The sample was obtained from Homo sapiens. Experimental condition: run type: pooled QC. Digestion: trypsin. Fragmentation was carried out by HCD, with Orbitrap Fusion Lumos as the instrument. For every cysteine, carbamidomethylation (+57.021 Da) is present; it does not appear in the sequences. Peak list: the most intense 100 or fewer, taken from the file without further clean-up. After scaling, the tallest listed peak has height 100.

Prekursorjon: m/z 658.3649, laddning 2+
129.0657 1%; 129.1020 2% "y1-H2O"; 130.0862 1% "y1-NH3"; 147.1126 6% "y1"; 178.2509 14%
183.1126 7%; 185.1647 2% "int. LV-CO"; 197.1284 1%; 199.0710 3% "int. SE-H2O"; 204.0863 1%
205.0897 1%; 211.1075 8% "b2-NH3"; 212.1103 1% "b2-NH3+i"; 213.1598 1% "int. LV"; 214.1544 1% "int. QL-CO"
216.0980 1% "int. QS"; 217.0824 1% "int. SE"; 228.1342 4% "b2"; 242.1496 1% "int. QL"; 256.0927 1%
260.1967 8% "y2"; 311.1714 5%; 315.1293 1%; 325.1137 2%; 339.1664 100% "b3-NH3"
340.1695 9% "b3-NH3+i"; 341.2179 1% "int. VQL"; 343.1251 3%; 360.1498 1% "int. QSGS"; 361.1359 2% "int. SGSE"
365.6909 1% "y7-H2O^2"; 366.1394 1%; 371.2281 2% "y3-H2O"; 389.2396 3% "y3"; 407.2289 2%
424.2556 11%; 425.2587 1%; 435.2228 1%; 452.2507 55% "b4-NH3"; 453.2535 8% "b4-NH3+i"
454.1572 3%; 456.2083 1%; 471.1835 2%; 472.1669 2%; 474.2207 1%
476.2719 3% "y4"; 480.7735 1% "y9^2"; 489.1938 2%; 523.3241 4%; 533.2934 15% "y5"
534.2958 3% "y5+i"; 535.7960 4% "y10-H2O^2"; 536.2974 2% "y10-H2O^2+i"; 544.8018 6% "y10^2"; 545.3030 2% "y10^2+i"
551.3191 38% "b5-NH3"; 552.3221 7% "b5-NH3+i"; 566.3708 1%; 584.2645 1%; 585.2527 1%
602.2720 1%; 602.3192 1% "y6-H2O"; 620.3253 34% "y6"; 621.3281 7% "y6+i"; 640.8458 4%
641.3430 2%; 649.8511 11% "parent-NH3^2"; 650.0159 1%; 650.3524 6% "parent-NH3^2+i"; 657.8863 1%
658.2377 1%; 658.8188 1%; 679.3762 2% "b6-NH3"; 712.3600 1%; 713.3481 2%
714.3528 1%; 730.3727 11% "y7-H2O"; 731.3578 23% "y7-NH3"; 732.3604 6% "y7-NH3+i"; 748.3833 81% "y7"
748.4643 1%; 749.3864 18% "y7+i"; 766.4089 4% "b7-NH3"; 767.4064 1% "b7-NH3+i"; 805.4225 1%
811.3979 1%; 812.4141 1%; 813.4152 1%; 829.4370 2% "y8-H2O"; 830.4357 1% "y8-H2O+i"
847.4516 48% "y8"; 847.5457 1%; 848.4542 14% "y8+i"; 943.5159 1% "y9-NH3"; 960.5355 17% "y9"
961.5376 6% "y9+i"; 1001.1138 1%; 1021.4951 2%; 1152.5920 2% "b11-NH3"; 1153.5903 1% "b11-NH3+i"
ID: QVQLVQSGSELK
How sure: high, 99%
Lower-ranked matches: nothing close
Modified residues: none | Elemental formula: C56H98N16O20 | Matched intensity: 86% | Cleavages seen: 10 of 11 | Residues whose order the peaks leave open: Q1-V2